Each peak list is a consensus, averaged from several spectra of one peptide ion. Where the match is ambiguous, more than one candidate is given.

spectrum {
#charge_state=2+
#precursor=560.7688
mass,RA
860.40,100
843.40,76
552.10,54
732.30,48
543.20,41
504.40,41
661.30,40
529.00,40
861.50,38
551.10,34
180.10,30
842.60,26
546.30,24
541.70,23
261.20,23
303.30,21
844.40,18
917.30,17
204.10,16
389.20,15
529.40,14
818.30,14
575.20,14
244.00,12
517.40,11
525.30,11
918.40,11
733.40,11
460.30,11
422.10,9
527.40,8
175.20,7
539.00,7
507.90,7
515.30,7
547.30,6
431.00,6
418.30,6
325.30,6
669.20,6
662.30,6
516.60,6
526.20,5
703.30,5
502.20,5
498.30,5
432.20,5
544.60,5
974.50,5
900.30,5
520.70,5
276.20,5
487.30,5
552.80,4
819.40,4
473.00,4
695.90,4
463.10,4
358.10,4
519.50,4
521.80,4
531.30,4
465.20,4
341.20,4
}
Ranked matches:
* IM[Oxidation]QADQDVGK | 99%
Mods: oxidation on M2
Chemical formula: C45H77N13O18S
Bond coverage: 9 of 9
Protein match: Transcription regulator complex subunit bur6 (bur6, Q10315)
Peak identities: y2 (204.10); b2 (261.20); y3 (303.30); b3 (389.20); y4 (418.30); b4 (460.30); y9^2+ (504.40); y5 (546.30); p-H2O^2+ (552.10); b5 (575.20); y6 (661.30); y6 isotope (662.30); b6 (703.30); y7 (732.30); y7 isotope (733.40); b7 (818.30); b7 isotope (819.40); y8-NH3 (843.40); y8-NH3 isotope (844.40); y8 (860.40); y8 isotope (861.50); b8-NH3 (900.30); b8 (917.30); b8 isotope (918.40); b9 (974.50)

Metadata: Sample source (organism): Schizosaccharomyces pombe. Fragmentation by CID. Fragments were measured at unit resolution, so match them within 0.5 m/z.